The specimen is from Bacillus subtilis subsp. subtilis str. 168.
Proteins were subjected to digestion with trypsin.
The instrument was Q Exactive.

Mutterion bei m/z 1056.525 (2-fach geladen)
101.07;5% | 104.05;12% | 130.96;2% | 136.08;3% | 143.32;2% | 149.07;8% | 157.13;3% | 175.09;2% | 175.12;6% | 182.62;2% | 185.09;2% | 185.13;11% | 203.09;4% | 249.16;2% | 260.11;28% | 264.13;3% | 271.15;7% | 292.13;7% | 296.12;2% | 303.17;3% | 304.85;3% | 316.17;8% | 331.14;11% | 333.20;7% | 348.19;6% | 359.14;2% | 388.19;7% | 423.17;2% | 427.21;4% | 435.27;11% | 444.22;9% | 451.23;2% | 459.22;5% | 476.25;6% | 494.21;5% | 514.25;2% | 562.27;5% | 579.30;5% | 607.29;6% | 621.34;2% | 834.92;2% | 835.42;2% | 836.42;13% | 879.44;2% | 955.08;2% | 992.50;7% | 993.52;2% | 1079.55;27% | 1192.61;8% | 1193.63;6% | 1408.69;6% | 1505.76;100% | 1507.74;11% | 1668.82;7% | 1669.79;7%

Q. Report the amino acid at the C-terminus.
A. R, arginine.

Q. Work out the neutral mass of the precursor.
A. The expression (m/z − 1.00728) × 2 evaluates to 2111.035 Da.

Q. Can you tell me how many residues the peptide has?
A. It contains 19 residues.

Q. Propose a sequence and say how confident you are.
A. LAMQYPSEISGVTNADFLR
Chance of being right: 0.99

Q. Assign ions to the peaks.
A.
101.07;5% immonium Q | 104.05;12% immonium M | 130.96;2% none | 136.08;3% immonium Y | 143.32;2% none | 149.07;8% none | 157.13;3% a2 | 175.09;2% int AM-CO | 175.12;6% y1 | 182.62;2% none | 185.09;2% int PS | 185.13;11% b2 | 203.09;4% int AM | 249.16;2% none | 260.11;28% int MQ | 264.13;3% int QY-CO | 271.15;7% none | 292.13;7% int QY | 296.12;2% none | 303.17;3% none | 304.85;3% none | 316.17;8% b3 | 331.14;11% int AMQ | 333.20;7% none | 348.19;6% none | 359.14;2% none | 388.19;7% none | 423.17;2% int MQY | 427.21;4% none | 435.27;11% y3 | 444.22;9% b4 | 451.23;2% none | 459.22;5% none | 476.25;6% none | 494.21;5% int AMQY | 514.25;2% none | 562.27;5% none | 579.30;5% a5 | 607.29;6% b5 | 621.34;2% y5 | 834.92;2% y15^2+ | 835.42;2% y15^2+ iso1 | 836.42;13% y7 | 879.44;2% none | 955.08;2% none | 992.50;7% y9 | 993.52;2% none | 1079.55;27% y10 | 1192.61;8% y11 | 1193.63;6% none | 1408.69;6% y13 | 1505.76;100% y14 | 1507.74;11% none | 1668.82;7% y15 | 1669.79;7% none